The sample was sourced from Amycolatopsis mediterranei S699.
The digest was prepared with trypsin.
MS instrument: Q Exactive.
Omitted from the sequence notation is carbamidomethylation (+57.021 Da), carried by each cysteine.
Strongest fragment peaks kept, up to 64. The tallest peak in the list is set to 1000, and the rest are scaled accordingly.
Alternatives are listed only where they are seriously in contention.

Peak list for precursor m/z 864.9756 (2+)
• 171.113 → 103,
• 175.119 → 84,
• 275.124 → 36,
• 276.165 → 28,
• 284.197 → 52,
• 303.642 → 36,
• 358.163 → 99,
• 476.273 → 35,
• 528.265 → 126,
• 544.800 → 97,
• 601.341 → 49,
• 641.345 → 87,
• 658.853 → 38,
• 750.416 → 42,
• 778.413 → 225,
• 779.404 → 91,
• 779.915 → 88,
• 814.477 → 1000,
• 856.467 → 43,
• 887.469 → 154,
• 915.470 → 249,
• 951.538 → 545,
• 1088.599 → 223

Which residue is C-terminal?
Arginine [R].

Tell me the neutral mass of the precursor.
1727.937 Da, the result of (m/z minus 1.00728) times 2.

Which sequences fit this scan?
  AVLEDIHHPSGLALTR, confident, 99%

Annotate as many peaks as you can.
175.119 (y1+), 276.165 (y2+), 814.477 (y8+), 951.538 (y9+), 476.273 (y9++), 1088.599 (y10+), 544.800 (y10++), 601.341 (y11++), 658.853 (y12++), 779.915 (y14++), 171.113 (b2+), 284.197 (b3+), 528.265 (b5+), 641.345 (b6+), 778.413 (b7+), 915.470 (b8+), 750.416 (a7+), 887.469 (a8+), 856.467 (parent-NH3++), 275.124 (internal HH), 358.163 (internal LED)

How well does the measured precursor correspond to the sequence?
Error +2.8 ppm vs. calculated m/z 864.9732.

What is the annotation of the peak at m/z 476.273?
That peak, m/z 476.273, is y9++: the last 9 residues (HPSGLALTR), charge 2+.